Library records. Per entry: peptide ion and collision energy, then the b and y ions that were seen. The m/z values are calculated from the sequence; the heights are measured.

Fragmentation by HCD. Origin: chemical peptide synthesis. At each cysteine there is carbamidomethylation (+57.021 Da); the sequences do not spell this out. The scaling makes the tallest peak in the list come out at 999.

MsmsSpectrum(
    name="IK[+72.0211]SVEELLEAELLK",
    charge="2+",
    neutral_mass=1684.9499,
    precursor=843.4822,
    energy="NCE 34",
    mz=np.array([1372.757, 1285.725, 1186.656, 1057.614, 928.571, 815.487, 702.403, 573.361, 502.324, 401.239, 373.281, 314.207, 260.197, 147.113]),
    ab=np.array([659, 220, 414, 253, 141, 222, 257, 215, 113, 335, 123, 999, 197, 402]),
    annotation=["y12", "y11", "y10", "y9", "y8", "y7", "y6", "y5", "y4", "b3", "y3", "b2", "y2", "y1"]
)

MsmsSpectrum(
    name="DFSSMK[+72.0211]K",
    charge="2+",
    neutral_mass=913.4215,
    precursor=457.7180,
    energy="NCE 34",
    mz=np.array([799.402, 652.333, 565.301, 478.269, 350.135, 347.229, 263.103, 147.113]),
    ab=np.array([10, 999, 363, 254, 17, 658, 190, 129]),
    annotation=["y6", "y5", "y4", "y3", "b3", "y2", "b2", "y1"]
)

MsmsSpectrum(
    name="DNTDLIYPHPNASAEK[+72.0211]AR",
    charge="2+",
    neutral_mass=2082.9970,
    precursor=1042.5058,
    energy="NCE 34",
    mz=np.array([1525.776, 1412.692, 1249.628, 1152.576, 1015.517, 819.934, 804.421, 706.849, 672.320, 625.318, 576.791, 575.315, 559.236, 508.262, 446.272, 446.152, 331.125, 230.077, 175.119]),
    ab=np.array([71, 387, 999, 176, 887, 62, 67, 146, 123, 137, 90, 72, 325, 56, 68, 381, 105, 148, 255]),
    annotation=["y13", "y12", "y11", "y10", "y9", "y14^2", "y7", "y12^2", "b6", "y11^2", "y10^2", "y4", "b5", "y9^2", "y3", "b4", "b3", "b2", "y1"]
)

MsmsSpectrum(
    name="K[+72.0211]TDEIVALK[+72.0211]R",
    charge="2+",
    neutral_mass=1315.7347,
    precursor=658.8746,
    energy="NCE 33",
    mz=np.array([1116.626, 1015.578, 900.551, 829.430, 771.509, 658.425, 559.356, 546.241, 488.319, 417.198, 375.235, 330.166, 302.171, 175.119]),
    ab=np.array([472, 926, 294, 13, 333, 756, 455, 203, 148, 171, 164, 35, 227, 999]),
    annotation=["y9", "y8", "y7", "b7", "y6", "y5", "y4", "b4", "y3", "b3", "y2", "b5^2", "b2", "y1"]
)

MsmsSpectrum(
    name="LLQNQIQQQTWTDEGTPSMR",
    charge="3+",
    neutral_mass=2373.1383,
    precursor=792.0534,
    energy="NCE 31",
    mz=np.array([1408.616, 1381.722, 1280.558, 1195.643, 1179.510, 1094.595, 993.431, 966.537, 892.383, 838.478, 832.870, 777.356, 710.420, 648.313, 597.336, 591.292, 490.244, 469.277, 393.191, 355.234, 306.159, 296.150, 245.626, 227.175, 197.099, 175.119]),
    ab=np.array([20, 9, 98, 29, 427, 22, 999, 112, 502, 190, 21, 536, 327, 453, 434, 207, 794, 64, 34, 131, 76, 83, 55, 307, 32, 669]),
    annotation=["y12", "b11", "y11", "b10", "y10", "b9", "y9", "b8", "y8", "b7", "y14^2", "y7", "b6", "y6", "b5", "y5", "y4", "b4", "y3", "b3", "y2", "y5^2", "y4^2", "b2", "y3^2", "y1"]
)

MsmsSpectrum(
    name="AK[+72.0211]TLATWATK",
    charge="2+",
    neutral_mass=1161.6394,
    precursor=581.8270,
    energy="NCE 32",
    mz=np.array([1091.609, 1016.541, 915.493, 891.493, 844.456, 790.446, 677.362, 658.377, 606.325, 557.329, 546.308, 505.277, 486.292, 458.250, 422.732, 373.208, 319.198, 272.160, 248.160, 147.113]),
    ab=np.array([4, 4, 1, 999, 3, 343, 284, 12, 171, 38, 35, 161, 15, 24, 2, 265, 150, 721, 183, 112]),
    annotation=["y9", "b9", "b8", "y8", "b7", "y7", "y6", "b6", "y5", "b5", "y9^2", "y4", "b4", "b8^2", "b7^2", "b3", "y3", "b2", "y2", "y1"]
)

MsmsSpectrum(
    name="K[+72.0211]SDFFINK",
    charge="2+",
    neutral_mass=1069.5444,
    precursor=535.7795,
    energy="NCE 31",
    mz=np.array([924.446, 870.436, 810.403, 783.404, 697.319, 668.377, 550.251, 521.308, 405.705, 403.182, 392.205, 374.240, 349.163, 288.155, 261.158, 261.156, 147.113]),
    ab=np.array([8, 647, 27, 349, 150, 195, 180, 228, 9, 327, 14, 320, 50, 193, 999, 999, 438]),
    annotation=["b7", "y7", "b6", "y6", "b5", "y5", "b4", "y4", "b6^2", "b3", "y6^2", "y3", "b5^2", "b2", "y4^2", "y2", "y1"]
)

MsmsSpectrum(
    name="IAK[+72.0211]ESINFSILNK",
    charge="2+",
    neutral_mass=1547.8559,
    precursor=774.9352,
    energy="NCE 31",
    mz=np.array([1435.779, 1402.758, 1364.742, 1164.626, 1062.547, 1035.583, 975.515, 948.551, 835.467, 721.424, 714.403, 601.319, 588.319, 582.817, 574.356, 531.777, 514.287, 487.324, 414.727, 385.245, 374.240, 261.156, 185.128, 147.113]),
    ab=np.array([76, 93, 97, 481, 240, 624, 59, 208, 93, 213, 27, 129, 47, 53, 153, 37, 67, 143, 32, 999, 313, 471, 232, 552]),
    annotation=["y12", "b12", "y11", "y10", "b9", "y9", "b8", "y8", "y7", "y6", "b6", "b5", "b10^2", "y10^2", "y5", "b9^2", "b4", "y4", "b7^2", "b3", "y3", "y2", "b2", "y1"]
)

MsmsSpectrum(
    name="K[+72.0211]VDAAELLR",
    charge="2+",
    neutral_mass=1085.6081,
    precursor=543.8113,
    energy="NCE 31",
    mz=np.array([912.504, 886.499, 799.420, 787.431, 686.336, 672.404, 601.367, 557.293, 530.330, 486.256, 415.219, 401.287, 400.213, 300.192, 288.203, 175.119]),
    ab=np.array([3, 208, 1, 999, 9, 168, 107, 5, 60, 20, 104, 67, 3, 132, 32, 182]),
    annotation=["b8", "y8", "b7", "y7", "b6", "y6", "y5", "b5", "y4", "b4", "b3", "y3", "b7^2", "b2", "y2", "y1"]
)

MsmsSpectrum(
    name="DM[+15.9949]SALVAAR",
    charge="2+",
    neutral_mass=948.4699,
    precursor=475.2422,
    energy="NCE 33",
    mz=np.array([687.415, 600.383, 529.346, 421.139, 416.262, 350.102, 317.193, 265.176, 263.070, 246.156, 175.119]),
    ab=np.array([999, 382, 472, 38, 434, 84, 258, 12, 256, 85, 253]),
    annotation=["y7", "y6", "y5", "b4", "y4", "b3", "y3", "y5^2", "b2", "y2", "y1"]
)

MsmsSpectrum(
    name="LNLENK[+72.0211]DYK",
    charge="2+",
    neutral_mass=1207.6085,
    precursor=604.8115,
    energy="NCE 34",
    mz=np.array([1095.532, 981.489, 868.405, 739.362, 625.319, 584.304, 548.269, 491.248, 425.203, 341.218, 310.176, 228.134, 147.113]),
    ab=np.array([382, 879, 748, 661, 204, 16, 20, 30, 235, 104, 440, 999, 270]),
    annotation=["y8", "y7", "y6", "y5", "y4", "b5", "y8^2", "y7^2", "y3", "b3", "y2", "b2", "y1"]
)

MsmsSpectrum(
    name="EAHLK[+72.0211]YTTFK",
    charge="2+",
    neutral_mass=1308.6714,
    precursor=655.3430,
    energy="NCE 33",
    mz=np.array([972.540, 859.456, 814.409, 659.340, 651.346, 555.303, 496.277, 451.230, 395.229, 338.146, 294.181, 201.087, 147.113]),
    ab=np.array([240, 262, 70, 164, 106, 341, 149, 141, 76, 309, 248, 63, 999]),
    annotation=["y7", "y6", "b6", "y5", "b5", "y8^2", "y4", "b4", "y3", "b3", "y2", "b2", "y1"]
)

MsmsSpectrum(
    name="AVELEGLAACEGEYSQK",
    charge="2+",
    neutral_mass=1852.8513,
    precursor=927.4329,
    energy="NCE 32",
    mz=np.array([1554.710, 1441.626, 1329.599, 1312.584, 1255.562, 1143.535, 1142.478, 1071.441, 1000.404, 854.462, 840.373, 783.425, 712.388, 711.331, 599.304, 542.282, 536.224, 525.267, 413.239, 362.203, 300.155, 275.171, 171.113, 147.113]),
    ab=np.array([49, 280, 49, 610, 146, 47, 765, 759, 383, 34, 179, 103, 73, 387, 236, 85, 8, 348, 189, 168, 999, 125, 657, 263]),
    annotation=["y14", "y13", "b13", "y12", "y11", "b11", "y10", "y9", "y8", "b9", "y7", "b8", "b7", "y6", "b6", "b5", "y9^2", "y4", "b4", "y3", "b3", "y2", "b2", "y1"]
)